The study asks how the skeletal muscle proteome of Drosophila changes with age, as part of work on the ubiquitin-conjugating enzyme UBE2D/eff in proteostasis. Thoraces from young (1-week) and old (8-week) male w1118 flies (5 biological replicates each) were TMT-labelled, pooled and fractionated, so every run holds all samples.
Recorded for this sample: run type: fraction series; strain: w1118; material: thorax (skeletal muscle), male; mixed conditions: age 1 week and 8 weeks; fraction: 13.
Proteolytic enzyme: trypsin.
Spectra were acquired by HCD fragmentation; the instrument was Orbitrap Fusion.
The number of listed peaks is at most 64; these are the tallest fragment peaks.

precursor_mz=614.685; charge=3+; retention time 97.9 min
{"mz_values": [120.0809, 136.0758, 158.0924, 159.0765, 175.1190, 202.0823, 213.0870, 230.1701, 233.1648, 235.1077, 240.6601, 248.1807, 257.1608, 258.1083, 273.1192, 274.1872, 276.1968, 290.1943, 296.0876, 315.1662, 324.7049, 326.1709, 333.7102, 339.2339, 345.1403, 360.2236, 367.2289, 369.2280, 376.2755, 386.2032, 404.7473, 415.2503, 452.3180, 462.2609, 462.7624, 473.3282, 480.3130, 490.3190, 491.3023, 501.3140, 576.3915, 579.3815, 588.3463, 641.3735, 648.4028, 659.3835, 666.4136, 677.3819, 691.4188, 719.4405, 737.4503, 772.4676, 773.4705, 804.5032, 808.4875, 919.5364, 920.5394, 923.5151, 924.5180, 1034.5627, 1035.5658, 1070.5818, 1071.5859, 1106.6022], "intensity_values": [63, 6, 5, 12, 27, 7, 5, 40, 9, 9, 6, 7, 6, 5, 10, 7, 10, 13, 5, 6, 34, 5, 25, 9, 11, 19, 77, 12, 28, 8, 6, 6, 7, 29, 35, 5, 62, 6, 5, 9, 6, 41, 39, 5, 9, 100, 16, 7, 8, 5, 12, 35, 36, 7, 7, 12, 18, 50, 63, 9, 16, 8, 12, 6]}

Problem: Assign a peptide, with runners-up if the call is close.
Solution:
* (tmt)-HIVSAADFIASNLVR - near certain

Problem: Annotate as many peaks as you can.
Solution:
ion	m/z
y6	659.3835
b1	367.2289
imm F	120.0809
b2	480.3130
b7	923.5151
b3	579.3815
whole tag	230.1701
y5	588.3463
y7	772.4676
b4-18^2	324.7049
b7^2	462.2609
y1	175.1190
b4^2	333.7102
b5-18^2	360.2236
b4	666.4136
b3^2	290.1943
b5^2	369.2280
y8	919.5364
b5	737.4503
int. SA	159.0765
int. SAAD	345.1403
int. ASN	273.1192
a1	339.2339
y4	501.3140
b4-18	648.4028
y9	1034.5627
int. IASN	386.2032
b8	1070.5818
a2	452.3180
b6	808.4875
y2	274.1872
int. SN	202.0823
y2-17	257.1608
b6^2	404.7473
int. SNL	315.1662
b2^2	240.6601
y6-18	641.3735
b5-18	719.4405
int. AAD	258.1083
y1-17	158.0924

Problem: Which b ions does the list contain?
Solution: b1, b2, b3, b4, b5, b6, b7 and b8.

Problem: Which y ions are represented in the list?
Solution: y1, y2, y4, y5, y6, y7, y8 and y9.

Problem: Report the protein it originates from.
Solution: Protein spartin (spartin, Q9VN45), residues 324 to 338.